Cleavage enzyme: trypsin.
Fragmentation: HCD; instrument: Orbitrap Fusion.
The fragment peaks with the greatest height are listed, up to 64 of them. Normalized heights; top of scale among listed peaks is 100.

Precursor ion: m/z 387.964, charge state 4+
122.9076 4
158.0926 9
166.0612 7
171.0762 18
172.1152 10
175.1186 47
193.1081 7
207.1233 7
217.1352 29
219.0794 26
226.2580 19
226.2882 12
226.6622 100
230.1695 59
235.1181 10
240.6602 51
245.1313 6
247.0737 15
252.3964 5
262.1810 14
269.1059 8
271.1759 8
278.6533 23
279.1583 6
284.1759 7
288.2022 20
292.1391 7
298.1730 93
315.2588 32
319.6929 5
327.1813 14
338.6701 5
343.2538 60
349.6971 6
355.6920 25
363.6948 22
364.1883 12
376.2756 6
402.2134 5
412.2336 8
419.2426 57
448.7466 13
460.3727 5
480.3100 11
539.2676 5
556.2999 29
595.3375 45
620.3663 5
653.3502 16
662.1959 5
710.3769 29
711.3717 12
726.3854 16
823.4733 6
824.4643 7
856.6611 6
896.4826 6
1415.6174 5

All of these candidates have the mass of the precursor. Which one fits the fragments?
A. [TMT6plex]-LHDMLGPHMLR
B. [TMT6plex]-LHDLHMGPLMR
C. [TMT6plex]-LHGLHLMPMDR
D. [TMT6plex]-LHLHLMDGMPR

Candidate A: [TMT6plex]-LHDMLGPHMLR.

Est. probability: 99%
Fragment matches: 175.12 y1; 288.20 y2; 419.24 y3; 556.30 y4; 278.65 y4^2; 653.35 y5; 327.18 y5^2; 710.38 y6; 355.69 y6^2; 412.23 y7^2; 343.25 b1; 480.31 b2; 240.66 b2^2; 595.34 b3; 298.17 b3^2; 726.39 b4; 363.69 b4^2; 896.48 b6; 448.75 b6^2; 158.09 y1-NH3; 271.18 y2-NH3; 402.21 y3-NH3; 539.27 y4-NH3; 315.26 a1; 207.12 int PH-CO; 217.14 int ML-CO; 219.08 int DM-CO; 235.12 int PH; 245.13 int ML; 247.07 int DM; 269.11 int HM; 292.14 int GPH; 230.17 intact tag